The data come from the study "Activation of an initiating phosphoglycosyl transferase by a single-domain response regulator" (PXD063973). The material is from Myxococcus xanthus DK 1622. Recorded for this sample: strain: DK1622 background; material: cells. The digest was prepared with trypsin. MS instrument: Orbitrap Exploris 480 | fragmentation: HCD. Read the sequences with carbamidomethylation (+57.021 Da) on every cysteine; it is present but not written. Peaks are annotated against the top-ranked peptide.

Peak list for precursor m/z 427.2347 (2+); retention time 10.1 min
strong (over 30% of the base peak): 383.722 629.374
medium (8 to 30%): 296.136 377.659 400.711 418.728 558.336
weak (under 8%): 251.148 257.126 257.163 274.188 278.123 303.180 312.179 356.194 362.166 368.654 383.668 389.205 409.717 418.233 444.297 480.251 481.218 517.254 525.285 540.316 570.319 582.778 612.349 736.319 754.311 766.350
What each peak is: 274.188 [y2 +VR], 444.297 [y4 +AV], 558.336 [y5 +N], 629.374 [y6 +A], 383.722 [y7(2+) +H], 296.136 [b3 +SHA], 481.218 [b5 +NA], 257.163 [y2-17], 612.349 [y6-17], 278.123 [b3-18], 418.233 [precursor-18(2+)], 418.728 [precursor-17(2+)], 257.126 [internal-ANA], 356.194 [internal-ANAV]
Interpretation: SHANAVVR
Confidence: almost certain, 99%
Modifications: none | Chemical formula: C35H60N14O11 | Monoisotopic mass: 852.4566 Da | Precursor error: -2.1 ppm | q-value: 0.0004 | Species: Myxococcus xanthus | Measured neutral mass: 852.455 Da | Order not fixed by the main ion series: V7-R8